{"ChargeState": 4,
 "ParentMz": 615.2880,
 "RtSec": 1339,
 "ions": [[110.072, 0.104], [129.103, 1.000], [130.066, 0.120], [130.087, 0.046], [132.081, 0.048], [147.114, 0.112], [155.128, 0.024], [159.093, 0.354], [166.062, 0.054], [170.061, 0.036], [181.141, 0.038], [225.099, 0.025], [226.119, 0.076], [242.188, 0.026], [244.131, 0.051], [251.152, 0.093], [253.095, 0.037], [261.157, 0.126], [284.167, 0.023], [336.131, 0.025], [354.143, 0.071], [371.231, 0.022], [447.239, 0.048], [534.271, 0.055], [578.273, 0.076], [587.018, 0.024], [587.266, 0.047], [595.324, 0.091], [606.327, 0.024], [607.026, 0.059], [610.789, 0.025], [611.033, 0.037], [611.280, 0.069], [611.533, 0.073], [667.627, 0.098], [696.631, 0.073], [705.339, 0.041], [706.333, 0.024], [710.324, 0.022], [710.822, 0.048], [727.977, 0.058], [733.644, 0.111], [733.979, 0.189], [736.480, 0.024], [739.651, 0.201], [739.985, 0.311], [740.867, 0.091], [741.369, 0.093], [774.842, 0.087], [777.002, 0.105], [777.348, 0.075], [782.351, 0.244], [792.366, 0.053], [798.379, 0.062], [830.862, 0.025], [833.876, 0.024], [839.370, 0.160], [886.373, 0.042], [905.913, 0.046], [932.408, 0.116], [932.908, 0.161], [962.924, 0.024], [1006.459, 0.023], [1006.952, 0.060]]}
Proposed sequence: LKESHWEENRNENSGNSWNK (99%)
Formula: C103H152N34O37
Monoisotopic mass: 2457.1058 Da
Explained intensity: 71%
Bonds covered: 15 of 19
Protein match: Protein SCAF11 (SCAF11, Q99590)
Organism: Homo sapiens
Neutral mass: 2457.123 Da
Peak identities:
| m/z | ion |
|---|---|
| 147.11 | y1 |
| 261.16 | y2 |
| 447.24 | y3 |
| 534.27 | y4 |
| 705.34 | y6 |
| 792.37 | y7 |
| 710.32 | y12²⁺ |
| 774.84 | y13²⁺ |
| 839.37 | y14²⁺ |
| 932.41 | y15²⁺ |
| 667.63 | y16³⁺ |
| 696.63 | y17³⁺ |
| 739.65 | y18³⁺ |
| 782.35 | y19³⁺ |
| 587.02 | y19⁴⁺ |
| 242.19 | b2 |
| 371.23 | b3 |
| 595.32 | b5 |
| 833.88 | b13²⁺ |
| 905.91 | b15²⁺ |
| 962.92 | b16²⁺ |
| 1006.46 | b17²⁺ |
| 129.10 | y1-H2O |
| 130.09 | y1-NH3 |
| 244.13 | y2-NH3 |
| 830.86 | y14-NH3²⁺ |
| 610.79 | precursor-H2O⁴⁺ |
| 611.03 | precursor-NH3⁴⁺ |
| 225.10 | int. SH |
| 336.13 | int. ESH-H2O |
| 354.14 | int. ESH |
| 110.07 | immonium H |
| 159.09 | immonium W |
| 587.27 | y19⁴⁺+i |
| 611.28 | precursor-NH3⁴⁺+i |
| 611.53 | precursor-NH3⁴⁺+2i |
| 739.99 | y18³⁺+i |
| 932.91 | y15²⁺+i |

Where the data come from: Sample: Homo sapiens. Recorded for this sample: extract: whole proteome; method: triplex SILAC (light/medium/heavy), basic reversed-phase fractionation, Q Exactive; silac mix: light DMSO, medium lenalidomide 1 uM, heavy lenalidomide 10 uM; fraction: 15. Digestion was done with trypsin. Fragmentation mode: HCD.